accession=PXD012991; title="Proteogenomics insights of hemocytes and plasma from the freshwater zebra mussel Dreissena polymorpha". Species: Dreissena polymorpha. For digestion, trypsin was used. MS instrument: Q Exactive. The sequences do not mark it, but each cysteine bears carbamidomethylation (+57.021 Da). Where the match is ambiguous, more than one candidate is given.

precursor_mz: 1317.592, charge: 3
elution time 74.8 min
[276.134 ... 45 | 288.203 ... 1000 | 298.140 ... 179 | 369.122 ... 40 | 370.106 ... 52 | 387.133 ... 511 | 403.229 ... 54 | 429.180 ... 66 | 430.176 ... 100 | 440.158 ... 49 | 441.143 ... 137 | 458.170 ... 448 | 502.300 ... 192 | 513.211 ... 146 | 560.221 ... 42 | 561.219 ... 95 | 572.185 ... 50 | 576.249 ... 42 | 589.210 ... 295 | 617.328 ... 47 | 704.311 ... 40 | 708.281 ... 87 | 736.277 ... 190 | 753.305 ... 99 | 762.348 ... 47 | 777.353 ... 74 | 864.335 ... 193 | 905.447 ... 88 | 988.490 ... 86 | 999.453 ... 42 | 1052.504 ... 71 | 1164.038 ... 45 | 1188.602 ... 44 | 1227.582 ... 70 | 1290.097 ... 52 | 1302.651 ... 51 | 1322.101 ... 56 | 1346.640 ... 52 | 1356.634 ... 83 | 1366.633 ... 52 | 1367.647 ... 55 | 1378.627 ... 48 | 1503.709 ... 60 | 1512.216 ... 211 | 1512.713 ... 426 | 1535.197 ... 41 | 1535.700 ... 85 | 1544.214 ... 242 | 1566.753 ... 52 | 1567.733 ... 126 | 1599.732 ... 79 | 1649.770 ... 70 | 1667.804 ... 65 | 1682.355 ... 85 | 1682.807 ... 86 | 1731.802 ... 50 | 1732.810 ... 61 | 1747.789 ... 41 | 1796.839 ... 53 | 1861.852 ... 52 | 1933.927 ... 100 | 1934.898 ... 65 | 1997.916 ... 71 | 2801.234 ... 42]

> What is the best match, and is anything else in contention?
CPEAMFQPSFLGMESAGIHETTYNSIM(ox)KCDVDIR 99%

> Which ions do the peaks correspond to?
288.203 = y2 +IR, 403.229 = y3 +D, 502.300 = y4 +V, 617.328 = y5 +D, 777.353 = y6 +C, 905.447 = y7 +K, 1366.633 = y11, 1731.802 = y14 +TTY, 1997.916 = y16 +HE, 999.453 = y16^2, 1322.101 = y23^2, 1378.627 = y24^2 +L, 1544.214 = y27^2 +PSF, 387.133 = b3 +CPE, 458.170 = b4 +A, 589.210 = b5 +M, 736.277 = b6 +F, 864.335 = b7 +Q, 988.490 = y8-CH4SO, 1188.602 = y10-CH4SO, 1302.651 = y11-CH4SO, 1566.753 = y13-CH4SO, 1667.804 = y14-CH4SO, 1796.839 = y15-CH4SO, 1290.097 = y23-CH4SO^2, 1346.640 = y24-CH4SO^2, 1512.216 = y27-CH4SO^2, 1535.197 = y27-H2O^2, 1535.700 = y27-NH3^2, 1599.732 = y28-NH3^2, 369.122 = b3-H2O, 440.158 = b4-H2O, 430.176 = a4, 561.219 = a5, 708.281 = a6, 276.134 = int(FQ), 298.140 = int(PEA), 429.180 = int(PEAM), 576.249 = int(PEAMF), 704.311 = int(PEAMFQ), 1367.647 = y11 iso1, 1512.713 = y27-CH4SO^2 iso1, 1732.810 = y14 iso1

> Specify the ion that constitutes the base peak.
m/z 288.203 is due to y2, that is, the last 2 residues (IR), charge 1+.